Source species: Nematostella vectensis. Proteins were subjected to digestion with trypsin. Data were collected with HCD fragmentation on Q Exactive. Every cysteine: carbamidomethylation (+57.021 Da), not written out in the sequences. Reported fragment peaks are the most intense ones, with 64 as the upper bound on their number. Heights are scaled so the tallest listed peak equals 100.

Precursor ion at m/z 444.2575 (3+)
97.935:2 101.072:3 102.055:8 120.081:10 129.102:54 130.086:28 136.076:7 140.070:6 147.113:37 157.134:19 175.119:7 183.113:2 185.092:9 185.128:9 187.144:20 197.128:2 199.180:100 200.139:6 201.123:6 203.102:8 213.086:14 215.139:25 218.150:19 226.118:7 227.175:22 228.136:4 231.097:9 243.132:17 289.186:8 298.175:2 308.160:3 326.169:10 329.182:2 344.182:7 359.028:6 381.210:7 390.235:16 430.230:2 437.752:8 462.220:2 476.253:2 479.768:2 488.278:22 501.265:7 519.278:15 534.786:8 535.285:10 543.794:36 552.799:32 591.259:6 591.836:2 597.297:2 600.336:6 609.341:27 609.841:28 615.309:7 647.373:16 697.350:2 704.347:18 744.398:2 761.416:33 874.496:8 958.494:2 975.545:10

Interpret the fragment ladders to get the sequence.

The neutral mass of the precursor (m/z 444.2575, 3+) is 1329.751 Da.

Start at 19.018 (water plus a proton) and follow the y series from the C-terminus:
y1 147.113: +128.095 = K
y2 218.150: +71.037 = A
y3 289.186: +71.036 = A
y4 390.235: +101.049 = T
y5 519.278: +129.043 = E
y6 647.373: +128.095 = K
y7 761.416: +114.043 = N
y8 874.496: +113.080 = L/I
y9 975.545: +101.049 = T
Whole peptide (MH+) minus the last y ion: 355.21 = an unresolved gap

What the steps support is [355.21]TLNKETAAK; they leave the rest open. Read L as L or I.

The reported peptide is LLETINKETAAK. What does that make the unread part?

The gap of 355.21 is LLE, calculated 355.211.
Calculated mass 1329.750 Da; observed 1329.751 Da.

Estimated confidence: 0.99
Matched peaks: a2 = 199.180, y1-H2O = 129.102, y1 = 147.113, y10-H2O²⁺ = 543.794, y7 = 761.416, y10²⁺ = 552.799, y1-NH3 = 130.086, y11²⁺ isotope = 609.841, y11²⁺ = 609.341, internal TI = 215.139, b2 = 227.175, y9²⁺ = 488.278, internal TI-CO = 187.144, y2 = 218.150, internal LE = 243.132, y6 = 647.373, y4 = 390.235, y5 = 519.278, internal ET-H2O = 213.086, internal LET-H2O = 326.169, y9 = 975.545, internal ET = 231.097, y8²⁺ = 437.752, y3 = 289.186, internal ET-CO = 203.102, y8 = 874.496, immonium E = 102.055, y5-H2O = 501.265, y7²⁺ = 381.210, internal LET = 344.182, y2-H2O = 200.139, y11-H2O²⁺ = 600.336, y2-NH3 = 201.123, internal IN = 228.136, internal TI-H2O = 197.128, internal TIN = 329.182, internal KETA = 430.230, y9-NH3²⁺ = 479.768